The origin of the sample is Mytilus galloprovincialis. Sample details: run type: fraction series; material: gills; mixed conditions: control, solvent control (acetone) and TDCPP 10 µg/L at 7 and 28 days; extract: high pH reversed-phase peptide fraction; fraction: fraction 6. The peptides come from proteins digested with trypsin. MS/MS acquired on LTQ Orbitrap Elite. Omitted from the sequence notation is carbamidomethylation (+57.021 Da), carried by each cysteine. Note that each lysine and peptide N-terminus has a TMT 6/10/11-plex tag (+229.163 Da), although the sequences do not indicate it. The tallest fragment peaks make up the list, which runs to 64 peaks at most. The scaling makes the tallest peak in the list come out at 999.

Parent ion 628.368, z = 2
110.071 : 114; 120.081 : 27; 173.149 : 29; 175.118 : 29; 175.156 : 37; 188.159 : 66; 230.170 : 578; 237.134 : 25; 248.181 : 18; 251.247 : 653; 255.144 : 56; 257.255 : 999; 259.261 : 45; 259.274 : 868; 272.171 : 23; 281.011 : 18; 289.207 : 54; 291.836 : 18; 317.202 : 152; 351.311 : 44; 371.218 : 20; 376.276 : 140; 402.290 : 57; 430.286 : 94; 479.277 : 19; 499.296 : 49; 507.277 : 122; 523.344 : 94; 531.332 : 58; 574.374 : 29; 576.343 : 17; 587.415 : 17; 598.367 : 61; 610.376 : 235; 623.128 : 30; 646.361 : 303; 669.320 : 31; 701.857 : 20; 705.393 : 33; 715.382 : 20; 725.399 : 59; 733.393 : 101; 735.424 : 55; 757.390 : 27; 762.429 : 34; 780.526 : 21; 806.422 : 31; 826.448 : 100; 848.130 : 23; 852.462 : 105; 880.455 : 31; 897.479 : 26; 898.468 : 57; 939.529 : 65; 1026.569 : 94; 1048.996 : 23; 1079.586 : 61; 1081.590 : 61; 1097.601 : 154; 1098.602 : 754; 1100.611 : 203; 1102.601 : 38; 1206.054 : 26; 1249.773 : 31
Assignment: SLTDSFK - high, 99%
Modifications: only the fixed ones
Molecular formula: C51[13C]8H96N10[15N]2O17
Theoretical neutral mass: 1254.7225 Da
Bonds covered: 6 of 6
Source protein: EF-hand domain-containing protein (MGAL_10B016292, A0A8B6CV37)
Protein positions: 2593-2599
Precursor neutral mass: 1254.721 Da
Fragment matches:
110.071 : 114 (?); 120.081 : 27 (imm(F)); 173.149 : 29 (?); 175.118 : 29 (?); 175.156 : 37 (?); 188.159 : 66 (?); 230.170 : 578 (intact tag); 237.134 : 25 (?); 248.181 : 18 (?); 251.247 : 653 (?); 255.144 : 56 (?); 257.255 : 999 (?); 259.261 : 45 (?); 259.274 : 868 (?); 272.171 : 23 (?); 281.011 : 18 (?); 289.207 : 54 (a1); 291.836 : 18 (?); 317.202 : 152 (b1); 351.311 : 44 (?); 371.218 : 20 (?); 376.276 : 140 (y1); 402.290 : 57 (a2); 430.286 : 94 (b2); 479.277 : 19 (?); 499.296 : 49 (?); 507.277 : 122 (?); 523.344 : 94 (y2); 531.332 : 58 (b3); 574.374 : 29 (?); 576.343 : 17 (?); 587.415 : 17 (?); 598.367 : 61 (?); 610.376 : 235 (y3); 623.128 : 30 (?); 646.361 : 303 (b4); 669.320 : 31 (?); 701.857 : 20 (?); 705.393 : 33 (a5); 715.382 : 20 (b5-18); 725.399 : 59 (y4); 733.393 : 101 (b5); 735.424 : 55 (?); 757.390 : 27 (?); 762.429 : 34 (?); 780.526 : 21 (?); 806.422 : 31 (?); 826.448 : 100 (y5); 848.130 : 23 (?); 852.462 : 105 (a6); 880.455 : 31 (b6); 897.479 : 26 (?); 898.468 : 57 (?); 939.529 : 65 (y6); 1026.569 : 94 (?); 1048.996 : 23 (?); 1079.586 : 61 (?); 1081.590 : 61 (?); 1097.601 : 154 (?); 1098.602 : 754 (?); 1100.611 : 203 (?); 1102.601 : 38 (?); 1206.054 : 26 (?); 1249.773 : 31 (?)